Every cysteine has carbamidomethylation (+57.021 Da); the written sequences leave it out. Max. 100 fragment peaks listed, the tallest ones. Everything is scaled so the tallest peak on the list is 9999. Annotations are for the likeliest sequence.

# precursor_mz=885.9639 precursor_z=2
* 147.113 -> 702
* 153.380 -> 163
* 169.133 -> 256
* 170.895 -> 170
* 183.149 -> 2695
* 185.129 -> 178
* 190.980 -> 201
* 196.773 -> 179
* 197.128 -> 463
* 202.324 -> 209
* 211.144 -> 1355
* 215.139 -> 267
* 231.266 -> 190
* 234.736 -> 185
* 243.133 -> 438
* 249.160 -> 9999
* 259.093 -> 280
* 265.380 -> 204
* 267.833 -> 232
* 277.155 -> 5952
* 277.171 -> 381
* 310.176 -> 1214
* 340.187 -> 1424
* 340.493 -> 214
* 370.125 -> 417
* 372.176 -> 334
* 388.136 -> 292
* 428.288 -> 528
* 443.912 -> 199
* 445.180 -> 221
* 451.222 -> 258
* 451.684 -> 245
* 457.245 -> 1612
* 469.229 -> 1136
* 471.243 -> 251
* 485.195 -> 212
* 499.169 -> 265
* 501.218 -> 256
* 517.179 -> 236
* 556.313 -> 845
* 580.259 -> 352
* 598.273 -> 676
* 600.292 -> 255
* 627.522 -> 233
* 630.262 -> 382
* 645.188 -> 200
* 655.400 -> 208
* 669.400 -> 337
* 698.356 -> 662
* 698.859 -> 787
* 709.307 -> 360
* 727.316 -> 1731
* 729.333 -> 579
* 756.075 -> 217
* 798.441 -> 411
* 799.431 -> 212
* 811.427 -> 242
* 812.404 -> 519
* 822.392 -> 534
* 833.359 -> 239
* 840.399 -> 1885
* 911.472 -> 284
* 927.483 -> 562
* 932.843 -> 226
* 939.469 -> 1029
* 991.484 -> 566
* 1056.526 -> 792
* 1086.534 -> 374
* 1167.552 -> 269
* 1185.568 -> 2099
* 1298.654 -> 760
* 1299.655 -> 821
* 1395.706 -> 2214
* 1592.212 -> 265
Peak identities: {"147.113": "y_1", "310.176": "y_2", "457.245": "y_3", "556.313": "y_4", "669.400": "y_5", "798.441": "y_6", "927.483": "y_7", "1056.526": "y_8", "1185.568": "y_9", "1298.654": "y_10", "1395.706": "y_11", "698.356": "y_11(2+)", "277.155": "b_2", "1167.552": "y_9-18", "249.160": "a_2", "169.133": "int. VP-28", "183.149": "int. PL-28", "197.128": "int. VP", "211.144": "int. PL", "215.139": "int. LE-28", "243.133": "int. LE", "259.093": "int. EE", "340.187": "int. PLE", "370.125": "int. EEE-18", "372.176": "int. LEE", "388.136": "int. EEE", "469.229": "int. PLEE", "471.243": "int. EELV", "501.218": "int. LEEE", "517.179": "int. EEEE", "598.273": "int. PLEEE", "727.316": "int. PLEEEE", "698.859": "y_11(2+) 13C", "1299.655": "y_10 13C"}
Peptide call: YIVPLEEEELVFYK
Conf.: 99%
PTMs: none
Theoretical neutral mass: 1769.9128 Da
Error: +0.3 ppm
Intensity explained: 76%
Backbone bonds with an ion: 12 of 13
From protein: Arginase (Fjoh_1852, A5FIU4)
Position in protein: 315-328
Taxon: Flavobacterium johnsoniae
Precursor neutral mass: 1769.913 Da

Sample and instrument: Taxon: Flavobacterium johnsoniae UW101. The sample: strain: UW101; extract: SDS-PAGE gel bands, trypsin digest. Protein digestion was performed with trypsin. Analysis was carried out on Orbitrap Fusion Lumos.